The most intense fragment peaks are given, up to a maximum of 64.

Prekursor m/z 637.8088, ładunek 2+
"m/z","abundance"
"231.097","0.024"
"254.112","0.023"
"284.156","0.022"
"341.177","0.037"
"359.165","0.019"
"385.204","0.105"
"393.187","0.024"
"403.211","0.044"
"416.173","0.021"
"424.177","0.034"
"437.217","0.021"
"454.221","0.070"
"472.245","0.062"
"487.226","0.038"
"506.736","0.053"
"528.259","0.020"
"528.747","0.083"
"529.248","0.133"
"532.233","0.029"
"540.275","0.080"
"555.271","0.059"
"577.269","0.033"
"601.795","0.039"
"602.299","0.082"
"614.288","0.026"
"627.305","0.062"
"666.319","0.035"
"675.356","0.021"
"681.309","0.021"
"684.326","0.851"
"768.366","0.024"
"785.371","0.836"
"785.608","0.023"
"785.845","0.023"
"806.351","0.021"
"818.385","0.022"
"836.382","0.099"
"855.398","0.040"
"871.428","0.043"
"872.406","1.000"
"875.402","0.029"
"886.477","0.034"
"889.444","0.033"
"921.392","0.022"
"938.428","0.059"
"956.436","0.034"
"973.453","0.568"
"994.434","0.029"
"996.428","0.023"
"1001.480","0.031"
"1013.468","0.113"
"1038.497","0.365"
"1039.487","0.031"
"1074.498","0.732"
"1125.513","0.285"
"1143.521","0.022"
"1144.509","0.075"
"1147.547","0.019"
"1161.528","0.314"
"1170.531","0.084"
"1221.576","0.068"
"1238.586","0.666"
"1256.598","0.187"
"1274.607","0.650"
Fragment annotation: 540.275 = y4, 627.305 = y5 +S, 684.326 = y6 +G, 785.371 = y7 +T, 393.187 = y7++, 872.406 = y8 +S, 973.453 = y9 +T, 487.226 = y9++, 1074.498 = y10 +T, 1161.528 = y11 +S, 403.211 = b4, 836.382 = b9, 666.319 = y6-H2O, 956.436 = y9-NH3, 528.747 = y10-H2O++, 1143.521 = y11-H2O, 1144.509 = y11-NH3, 284.156 = b3-H2O, 385.204 = b4-H2O, 818.385 = b9-H2O, 1274.607 = p
Assignment: LSTTSTGSTTYR
Posterior probability: 0.99
Elemental formula: C52H87N15O22
Monoisotopic mass: 1273.6150 Da
Precursor error: -9.4 ppm
Share of listed intensity explained: 65%
Cleavages seen: 9 of 11
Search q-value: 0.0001
Residues the ladder does not order: T10-R12

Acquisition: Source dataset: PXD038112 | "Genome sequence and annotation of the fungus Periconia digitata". Source organism: Periconia digitata. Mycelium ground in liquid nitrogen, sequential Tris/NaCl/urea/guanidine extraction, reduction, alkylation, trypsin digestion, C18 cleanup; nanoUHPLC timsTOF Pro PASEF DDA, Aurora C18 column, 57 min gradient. Experimental condition: strain: Y3 (CNCM I-4278); material: mycelium. Digestion enzyme: trypsin. The spectra were recorded on timsTOF Pro.